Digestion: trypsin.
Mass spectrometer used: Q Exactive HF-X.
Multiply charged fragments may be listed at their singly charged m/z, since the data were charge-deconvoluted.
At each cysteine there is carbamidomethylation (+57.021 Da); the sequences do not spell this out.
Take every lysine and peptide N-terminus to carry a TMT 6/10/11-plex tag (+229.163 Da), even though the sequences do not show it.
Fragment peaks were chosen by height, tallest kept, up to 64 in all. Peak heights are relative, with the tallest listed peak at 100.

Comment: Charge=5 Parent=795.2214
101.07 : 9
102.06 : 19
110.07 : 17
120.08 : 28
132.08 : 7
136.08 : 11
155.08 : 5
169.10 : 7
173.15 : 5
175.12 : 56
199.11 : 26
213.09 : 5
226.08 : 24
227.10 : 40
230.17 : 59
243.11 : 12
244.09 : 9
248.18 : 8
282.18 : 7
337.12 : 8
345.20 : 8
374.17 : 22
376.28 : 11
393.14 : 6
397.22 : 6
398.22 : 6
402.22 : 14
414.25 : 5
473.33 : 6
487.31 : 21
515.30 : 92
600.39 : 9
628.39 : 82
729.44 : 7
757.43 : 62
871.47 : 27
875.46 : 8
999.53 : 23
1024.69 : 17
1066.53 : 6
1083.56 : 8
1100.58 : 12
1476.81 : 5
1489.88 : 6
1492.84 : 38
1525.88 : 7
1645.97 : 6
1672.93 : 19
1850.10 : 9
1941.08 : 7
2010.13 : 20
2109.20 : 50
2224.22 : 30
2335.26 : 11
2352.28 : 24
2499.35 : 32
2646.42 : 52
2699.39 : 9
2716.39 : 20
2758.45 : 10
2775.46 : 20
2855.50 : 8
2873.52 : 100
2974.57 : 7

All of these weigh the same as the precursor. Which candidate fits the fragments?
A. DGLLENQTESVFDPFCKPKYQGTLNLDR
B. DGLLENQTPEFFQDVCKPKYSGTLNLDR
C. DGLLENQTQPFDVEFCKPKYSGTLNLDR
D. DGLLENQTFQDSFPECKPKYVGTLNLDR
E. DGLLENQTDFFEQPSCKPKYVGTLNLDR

DGLLENQTPEFFQDVCKPKYSGTLNLDR, listed as B. Series b and y, matched ions: 9 for A, 19 for B, 13 for C, 9 for D and 10 for E.

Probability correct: 99%
Peak assignments: 175.12 y1 +R | 875.46 y8 | 1492.84 y11 +PKY | 1850.10 y12 +K | 2010.13 y13 +C | 2109.20 y14 +V | 2224.22 y15 +D | 2352.28 y16 +Q | 2499.35 y17 +F | 2646.42 y18 +F | 2775.46 y19 +E | 345.20 b1 +D | 402.22 b2 +G | 515.30 b3 +L | 628.39 b4 +L | 757.43 b5 +E | 871.47 b6 +N | 999.53 b7 +Q | 1100.58 b8 +T | 2335.26 y16-NH3 | 2758.45 y19-NH3 | 2855.50 y20-NH3 | 1083.56 b8-NH3 | 487.31 a3 | 600.39 a4 | 729.44 a5 | 199.11 int TP | 226.08 int EN-H2O | 227.10 int PE | 243.11 int NQ | 244.09 int EN | 374.17 int PEF | 101.07 imm(Q) | 102.06 imm(E) | 120.08 imm(F) | 136.08 imm(Y) | 230.17 whole tag